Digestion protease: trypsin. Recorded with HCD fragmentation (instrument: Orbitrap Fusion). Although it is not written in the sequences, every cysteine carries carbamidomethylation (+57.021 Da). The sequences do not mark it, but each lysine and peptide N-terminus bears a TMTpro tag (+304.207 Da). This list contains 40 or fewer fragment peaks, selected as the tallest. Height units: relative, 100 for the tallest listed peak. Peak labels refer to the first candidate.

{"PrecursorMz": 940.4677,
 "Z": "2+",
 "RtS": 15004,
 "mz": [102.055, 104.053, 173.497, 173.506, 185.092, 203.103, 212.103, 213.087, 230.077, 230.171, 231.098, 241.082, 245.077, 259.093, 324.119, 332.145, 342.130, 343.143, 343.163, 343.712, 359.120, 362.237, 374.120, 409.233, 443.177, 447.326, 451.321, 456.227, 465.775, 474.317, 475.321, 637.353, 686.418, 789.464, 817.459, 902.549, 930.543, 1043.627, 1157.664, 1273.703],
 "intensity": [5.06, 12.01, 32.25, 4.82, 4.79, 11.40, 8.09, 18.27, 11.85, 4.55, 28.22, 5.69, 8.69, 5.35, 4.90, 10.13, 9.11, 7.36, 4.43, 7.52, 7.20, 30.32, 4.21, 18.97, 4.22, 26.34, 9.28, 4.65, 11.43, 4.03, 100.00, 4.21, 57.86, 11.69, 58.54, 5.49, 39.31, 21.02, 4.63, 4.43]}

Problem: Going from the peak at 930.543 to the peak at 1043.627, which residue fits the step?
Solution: A gap of 113.084 fits leucine or isoleucine (L/I), residue mass 113.084.

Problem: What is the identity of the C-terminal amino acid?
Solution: T (threonine).

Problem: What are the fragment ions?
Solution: b1 (362.237), b2 (475.321), b4 (686.418), b5 (817.459), b6 (930.543), b7 (1043.627), b8 (1157.664), y1-H2O (102.055), y2-H2O (231.098), y3-H2O (332.145), a2 (447.326), a5 (789.464), a6 (902.549), internal-PN (212.103), internal-ND (230.077), internal-EE-H2O (241.082), internal-DE (245.077), internal-EE (259.093), internal-PNM (343.143), internal-LND (343.163), internal-NDE (359.120), internal-DEE (374.120), internal-IPNM (456.227), M immonium (104.053)

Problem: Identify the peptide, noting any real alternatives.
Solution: GIPNMLLNDEETET
ID confidence: 99%
Could also be: nothing close

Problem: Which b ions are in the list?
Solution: b1, b2, b4, b5, b6, b7 and b8.

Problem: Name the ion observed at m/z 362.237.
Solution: Peak m/z 362.237 -> b1: the first residue (G), charge 1+.

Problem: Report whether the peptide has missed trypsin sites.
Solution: No missed sites.

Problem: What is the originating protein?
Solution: Multifunctional methyltransferase subunit TRM112-like protein (Trmt112, Q9DCG9), residues 112 to 125.